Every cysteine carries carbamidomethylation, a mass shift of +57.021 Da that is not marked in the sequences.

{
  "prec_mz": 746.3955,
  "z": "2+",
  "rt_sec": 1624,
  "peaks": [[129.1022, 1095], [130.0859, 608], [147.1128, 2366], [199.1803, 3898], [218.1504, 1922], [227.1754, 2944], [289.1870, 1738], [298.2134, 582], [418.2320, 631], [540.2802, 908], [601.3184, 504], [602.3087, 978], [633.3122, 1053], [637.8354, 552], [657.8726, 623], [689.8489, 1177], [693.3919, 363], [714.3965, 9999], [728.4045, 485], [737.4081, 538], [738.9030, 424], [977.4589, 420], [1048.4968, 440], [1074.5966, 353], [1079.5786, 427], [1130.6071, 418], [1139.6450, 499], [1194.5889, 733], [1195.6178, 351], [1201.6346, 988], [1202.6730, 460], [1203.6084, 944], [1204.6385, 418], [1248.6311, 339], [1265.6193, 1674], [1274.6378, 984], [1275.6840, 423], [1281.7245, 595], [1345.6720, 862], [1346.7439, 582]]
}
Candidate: LLADSTARM[Oxidation]VEAAK
Confidence: near certain
Molecular formula: C62H110N18O22S
Error: +0.1 ppm
Species: Homo sapiens
Residues whose order the peaks leave open: S5-T6, A7-V10
Fragment ions:
147.1128	y1
218.1504	y2
289.1870	y3
418.2320	y4
540.2802	y10^2+
1194.5889	y11
1265.6193	y12
633.3122	y12^2+
689.8489	y13^2+
227.1754	b2
298.2134	b3
601.3184	b6
1203.6084	b11
602.3087	b11^2+
1274.6378	b12
1345.6720	b13
129.1022	y1-H2O
130.0859	y1-NH3
199.1803	a2
714.3965	prec-CH4SO^2+

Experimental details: The sample under study is from Homo sapiens. Proteolysis: trypsin. The method of fragmentation was HCD.